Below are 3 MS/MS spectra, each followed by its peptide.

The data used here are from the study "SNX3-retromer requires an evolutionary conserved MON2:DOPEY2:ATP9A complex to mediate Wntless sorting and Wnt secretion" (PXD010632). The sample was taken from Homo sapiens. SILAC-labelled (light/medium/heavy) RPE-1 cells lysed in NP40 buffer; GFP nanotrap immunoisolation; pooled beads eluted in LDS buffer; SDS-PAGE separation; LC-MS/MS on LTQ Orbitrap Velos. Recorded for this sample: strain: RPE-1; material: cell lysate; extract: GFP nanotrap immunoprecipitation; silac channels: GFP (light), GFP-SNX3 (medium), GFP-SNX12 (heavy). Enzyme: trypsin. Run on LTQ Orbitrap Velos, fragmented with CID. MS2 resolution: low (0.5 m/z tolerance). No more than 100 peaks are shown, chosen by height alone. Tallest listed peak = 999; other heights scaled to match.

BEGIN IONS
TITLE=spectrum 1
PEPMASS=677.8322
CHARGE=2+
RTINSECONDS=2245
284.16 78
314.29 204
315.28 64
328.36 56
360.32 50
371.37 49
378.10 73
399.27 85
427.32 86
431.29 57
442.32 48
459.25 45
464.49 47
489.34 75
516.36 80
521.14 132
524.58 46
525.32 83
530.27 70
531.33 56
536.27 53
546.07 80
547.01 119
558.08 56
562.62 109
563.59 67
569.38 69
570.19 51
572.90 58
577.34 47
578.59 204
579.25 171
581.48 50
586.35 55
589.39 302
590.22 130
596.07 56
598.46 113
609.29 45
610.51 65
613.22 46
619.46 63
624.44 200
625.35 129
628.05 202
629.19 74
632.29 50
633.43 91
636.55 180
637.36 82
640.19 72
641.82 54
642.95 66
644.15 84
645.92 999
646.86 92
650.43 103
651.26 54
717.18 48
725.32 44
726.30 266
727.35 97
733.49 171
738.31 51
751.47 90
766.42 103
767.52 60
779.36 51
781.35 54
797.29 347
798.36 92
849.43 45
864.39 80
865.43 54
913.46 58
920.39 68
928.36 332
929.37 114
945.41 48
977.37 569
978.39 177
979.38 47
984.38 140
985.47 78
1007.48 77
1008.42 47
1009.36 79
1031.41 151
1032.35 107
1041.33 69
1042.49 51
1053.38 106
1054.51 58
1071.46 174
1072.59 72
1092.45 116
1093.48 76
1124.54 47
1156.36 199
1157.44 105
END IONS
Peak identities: 797.29 y7, 928.36 y8, 589.39 y5, 726.30 y6, 1156.36 y10, 1071.46 b10, 984.38 b9, 521.14 y9^2+, 590.22 y5 isotope, 929.37 y8 isotope, 1053.38 b10-18, 1157.44 y10 isotope, 766.42 b7, 727.35 y6 isotope, 798.36 y7 isotope, 427.32 b4, 399.27 a4 or y7^2+, 284.16 y2, 985.47 b9 isotope, 1072.59 b10 isotope, 530.27 a5, 767.52 b7 isotope, 1054.51 b10-18 isotope, 913.46 b8, 779.36 y7-18, 442.32 y4
Peptide call: VVDLMAHM[Oxidation]ASK[Label:13C(6)15N(2)]E (99%)

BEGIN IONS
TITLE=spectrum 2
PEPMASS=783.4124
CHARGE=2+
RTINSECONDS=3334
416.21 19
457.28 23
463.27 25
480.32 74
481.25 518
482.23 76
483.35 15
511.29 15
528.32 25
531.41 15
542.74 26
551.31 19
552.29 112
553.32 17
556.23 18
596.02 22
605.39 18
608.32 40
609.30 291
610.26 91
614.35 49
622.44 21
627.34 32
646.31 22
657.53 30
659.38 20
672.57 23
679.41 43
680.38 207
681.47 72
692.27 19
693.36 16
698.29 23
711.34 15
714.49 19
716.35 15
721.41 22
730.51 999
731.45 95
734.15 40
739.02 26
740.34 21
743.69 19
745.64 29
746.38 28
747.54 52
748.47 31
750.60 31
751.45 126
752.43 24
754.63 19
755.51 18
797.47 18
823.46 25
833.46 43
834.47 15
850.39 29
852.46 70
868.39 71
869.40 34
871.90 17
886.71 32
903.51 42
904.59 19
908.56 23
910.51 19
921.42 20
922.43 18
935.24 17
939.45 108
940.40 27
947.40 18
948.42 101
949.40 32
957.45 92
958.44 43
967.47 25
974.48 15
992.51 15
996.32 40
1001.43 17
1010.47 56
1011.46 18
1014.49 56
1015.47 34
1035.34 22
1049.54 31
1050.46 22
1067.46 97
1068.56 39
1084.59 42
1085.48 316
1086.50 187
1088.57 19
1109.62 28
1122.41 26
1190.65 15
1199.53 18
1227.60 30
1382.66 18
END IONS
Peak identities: 481.25 y4, 1085.48 b12, 609.30 y6 or b6-18, 680.38 y7, 1086.50 b12 isotope, 751.45 y8, 552.29 y5, 939.45 y10, 1067.46 b12-18, 957.45 b10, 482.23 y4 isotope, 681.47 y7 isotope, 868.39 b9-18, 852.46 y9, 1010.47 y11, 1014.49 b11, 958.44 b10 isotope, 1068.56 b12-18 isotope, 869.40 b9-18 isotope, 1015.47 b11 isotope, 627.34 b6, 1109.62 y12, 940.40 y10 isotope, 463.27 y4-18, 528.32 a5, 752.43 y8 isotope, 457.28 b4, 1011.46 y11 isotope, 553.32 y5 isotope
Peptide call: EVEVVASTAAGAPAQR[Label:13C(6)15N(4)] (99%)

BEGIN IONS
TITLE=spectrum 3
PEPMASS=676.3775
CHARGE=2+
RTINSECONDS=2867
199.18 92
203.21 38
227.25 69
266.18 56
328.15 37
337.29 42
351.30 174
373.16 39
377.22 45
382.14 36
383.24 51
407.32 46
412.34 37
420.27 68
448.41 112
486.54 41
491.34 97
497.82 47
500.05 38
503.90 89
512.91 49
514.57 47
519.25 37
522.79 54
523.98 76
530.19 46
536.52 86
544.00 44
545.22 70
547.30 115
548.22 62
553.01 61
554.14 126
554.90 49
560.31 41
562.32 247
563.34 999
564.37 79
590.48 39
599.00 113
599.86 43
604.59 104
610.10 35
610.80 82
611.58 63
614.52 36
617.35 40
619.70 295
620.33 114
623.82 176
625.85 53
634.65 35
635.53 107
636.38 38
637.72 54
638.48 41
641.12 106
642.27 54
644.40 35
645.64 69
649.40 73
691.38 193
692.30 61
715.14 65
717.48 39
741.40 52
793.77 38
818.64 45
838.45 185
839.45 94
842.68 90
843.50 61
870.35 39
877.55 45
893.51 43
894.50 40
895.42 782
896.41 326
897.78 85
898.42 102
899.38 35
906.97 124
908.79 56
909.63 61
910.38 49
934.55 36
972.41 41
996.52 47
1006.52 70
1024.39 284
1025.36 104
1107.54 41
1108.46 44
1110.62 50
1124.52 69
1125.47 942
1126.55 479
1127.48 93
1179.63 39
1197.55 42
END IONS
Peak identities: 563.34 y10^2+, 1125.47 y10, 895.42 y8, 1126.55 y10 isotope, 896.41 y8 isotope, 1024.39 y9, 562.32 y5, 691.38 y6, 838.45 y7, 620.33 y11^2+, 448.41 y8^2+, 1025.36 y9 isotope, 491.34 y4, 839.45 y7 isotope, 199.18 a2, 503.90 y9-18^2+, 610.80 y11-18^2+, 1006.52 y9-18, 227.25 b2, 420.27 y3, 692.30 y6 isotope, 266.18 y2-18, 1197.55 b11, 1107.54 y10-18, 1179.63 b11-18, 328.15 b3
Peptide call: IITEGFEAAK[Label:13C(6)15N(2)]EK[Label:13C(6)15N(2)] (99%)